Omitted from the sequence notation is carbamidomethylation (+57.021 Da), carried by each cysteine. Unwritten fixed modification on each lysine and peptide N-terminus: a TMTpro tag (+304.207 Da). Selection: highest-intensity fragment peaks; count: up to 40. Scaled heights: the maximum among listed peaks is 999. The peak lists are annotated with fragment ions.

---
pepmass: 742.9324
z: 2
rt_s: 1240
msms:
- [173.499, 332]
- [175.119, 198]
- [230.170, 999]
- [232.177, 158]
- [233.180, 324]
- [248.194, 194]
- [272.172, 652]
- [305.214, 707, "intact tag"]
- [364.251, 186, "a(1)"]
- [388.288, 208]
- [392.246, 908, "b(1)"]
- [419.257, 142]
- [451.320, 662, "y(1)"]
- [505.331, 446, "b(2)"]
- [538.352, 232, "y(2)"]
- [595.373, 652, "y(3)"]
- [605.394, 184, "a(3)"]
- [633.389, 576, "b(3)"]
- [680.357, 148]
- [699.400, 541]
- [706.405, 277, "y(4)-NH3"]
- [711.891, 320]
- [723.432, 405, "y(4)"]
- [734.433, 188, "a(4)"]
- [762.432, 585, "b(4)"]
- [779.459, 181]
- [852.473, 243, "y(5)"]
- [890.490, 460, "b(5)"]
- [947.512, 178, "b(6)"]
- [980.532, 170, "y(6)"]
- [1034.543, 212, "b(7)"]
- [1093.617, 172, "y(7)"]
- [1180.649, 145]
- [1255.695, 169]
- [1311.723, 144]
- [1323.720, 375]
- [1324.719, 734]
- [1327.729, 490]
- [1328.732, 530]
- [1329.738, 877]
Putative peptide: SLQEQGSK, probability 99%
Modified residues: only the fixed ones; Calculated monoisotopic mass: 1483.8492 Da; Mass error: +0.7 ppm; Share of listed intensity explained: 49%; Bonds covered: 7 of 7; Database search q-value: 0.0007; Observed mass: 1483.850 Da; Order not fixed by the main ion series: none

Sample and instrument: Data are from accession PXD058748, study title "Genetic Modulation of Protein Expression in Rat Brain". The sample material stems from Rattus norvegicus. The sample: material: whole brain. The proteins underwent trypsin digestion. Fragmentation by HCD; spectra measured on Orbitrap Fusion.